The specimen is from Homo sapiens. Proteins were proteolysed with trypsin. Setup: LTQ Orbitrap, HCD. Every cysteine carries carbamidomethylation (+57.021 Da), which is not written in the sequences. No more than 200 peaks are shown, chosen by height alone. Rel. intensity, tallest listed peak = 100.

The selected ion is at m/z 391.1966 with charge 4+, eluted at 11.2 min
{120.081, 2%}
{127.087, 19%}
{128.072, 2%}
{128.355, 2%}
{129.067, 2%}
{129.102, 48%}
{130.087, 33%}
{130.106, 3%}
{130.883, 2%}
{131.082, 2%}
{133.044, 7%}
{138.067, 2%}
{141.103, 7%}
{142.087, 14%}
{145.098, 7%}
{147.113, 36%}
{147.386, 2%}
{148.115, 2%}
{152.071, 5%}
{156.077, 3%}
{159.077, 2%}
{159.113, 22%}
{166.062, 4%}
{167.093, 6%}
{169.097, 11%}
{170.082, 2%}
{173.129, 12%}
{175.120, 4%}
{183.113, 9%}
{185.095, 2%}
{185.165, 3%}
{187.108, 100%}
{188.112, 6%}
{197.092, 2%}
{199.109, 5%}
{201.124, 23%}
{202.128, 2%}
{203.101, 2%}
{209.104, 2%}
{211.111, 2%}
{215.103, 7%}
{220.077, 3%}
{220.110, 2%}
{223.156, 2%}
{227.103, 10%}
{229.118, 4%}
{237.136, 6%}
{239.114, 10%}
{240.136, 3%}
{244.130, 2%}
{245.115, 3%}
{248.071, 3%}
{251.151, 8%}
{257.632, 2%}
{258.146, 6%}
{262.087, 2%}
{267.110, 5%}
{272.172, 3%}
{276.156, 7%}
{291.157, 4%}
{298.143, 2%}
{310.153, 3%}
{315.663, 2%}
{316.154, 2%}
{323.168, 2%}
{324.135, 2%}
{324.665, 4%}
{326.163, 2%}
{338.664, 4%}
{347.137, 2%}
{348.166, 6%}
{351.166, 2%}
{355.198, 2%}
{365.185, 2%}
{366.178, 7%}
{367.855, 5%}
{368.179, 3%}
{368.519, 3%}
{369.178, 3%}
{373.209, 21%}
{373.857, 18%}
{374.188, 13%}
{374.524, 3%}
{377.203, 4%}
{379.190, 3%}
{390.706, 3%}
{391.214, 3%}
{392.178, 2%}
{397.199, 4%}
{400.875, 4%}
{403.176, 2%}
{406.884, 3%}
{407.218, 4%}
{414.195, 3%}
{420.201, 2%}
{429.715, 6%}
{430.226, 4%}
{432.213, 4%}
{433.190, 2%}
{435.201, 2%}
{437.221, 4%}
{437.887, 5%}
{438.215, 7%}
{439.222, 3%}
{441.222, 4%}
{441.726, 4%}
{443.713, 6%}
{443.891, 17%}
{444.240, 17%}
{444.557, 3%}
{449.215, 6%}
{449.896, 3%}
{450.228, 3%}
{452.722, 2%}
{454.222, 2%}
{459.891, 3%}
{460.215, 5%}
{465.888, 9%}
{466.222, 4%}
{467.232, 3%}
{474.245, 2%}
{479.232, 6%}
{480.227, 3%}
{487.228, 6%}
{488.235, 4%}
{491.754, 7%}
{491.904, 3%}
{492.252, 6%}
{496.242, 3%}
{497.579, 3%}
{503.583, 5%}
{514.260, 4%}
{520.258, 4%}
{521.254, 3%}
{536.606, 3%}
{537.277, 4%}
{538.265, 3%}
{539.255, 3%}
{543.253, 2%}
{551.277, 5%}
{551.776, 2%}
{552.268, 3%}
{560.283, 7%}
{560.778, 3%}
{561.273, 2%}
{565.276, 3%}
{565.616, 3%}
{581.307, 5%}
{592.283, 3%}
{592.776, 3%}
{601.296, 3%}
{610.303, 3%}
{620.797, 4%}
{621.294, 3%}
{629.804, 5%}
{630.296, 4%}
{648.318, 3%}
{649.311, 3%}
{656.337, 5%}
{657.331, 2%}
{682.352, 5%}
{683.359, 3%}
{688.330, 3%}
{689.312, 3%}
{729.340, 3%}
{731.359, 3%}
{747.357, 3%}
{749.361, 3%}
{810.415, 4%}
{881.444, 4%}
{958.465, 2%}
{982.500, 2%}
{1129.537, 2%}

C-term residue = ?
Lysine, i.e. K.

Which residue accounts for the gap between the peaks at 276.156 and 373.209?
Peak-to-peak difference 97.053; matches proline (P), residue mass 97.053.

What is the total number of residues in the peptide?
It has 14 residues.

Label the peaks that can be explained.
147.113  y1 +K
276.156  y2 +E
373.209  y3 +P
187.108  y3 2+
444.240  y4 +A
581.307  y5 +H
291.157  y5 2+
682.352  y6 +T
810.415  y7 +Q
881.444  y8 +A
441.222  y8 2+
982.500  y9 +T
491.754  y9 2+
560.283  y10 2+ +H
373.857  y10 3+
406.884  y11 3+ +V
449.896  y12 3+ +E
215.103  b2 +DV
397.199  b11 3+
129.102  y1-H2O
130.087  y1-NH3
258.146  y2-H2O
355.198  y3-H2O
551.277  y10-H2O 2+
601.296  y11-NH3 2+
197.092  b2-H2O
316.154  a3
298.143  int APE
310.153  int HTA
348.166  int EVH-H2O
366.178  int EVH
435.201  int HAPE
130.106  y1-H2O isotope
148.115  y1 isotope
374.188  y10 3+ isotope
374.524  y10 3+ 2nd isotope
407.218  y11 3+ isotope
441.726  y8 2+ isotope
450.228  y12 3+ isotope
492.252  y9 2+ isotope
551.776  y10-H2O 2+ isotope
683.359  y6 isotope

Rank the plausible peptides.
DVEVHTAQTHAPEK
Match confidence: very strong, 99%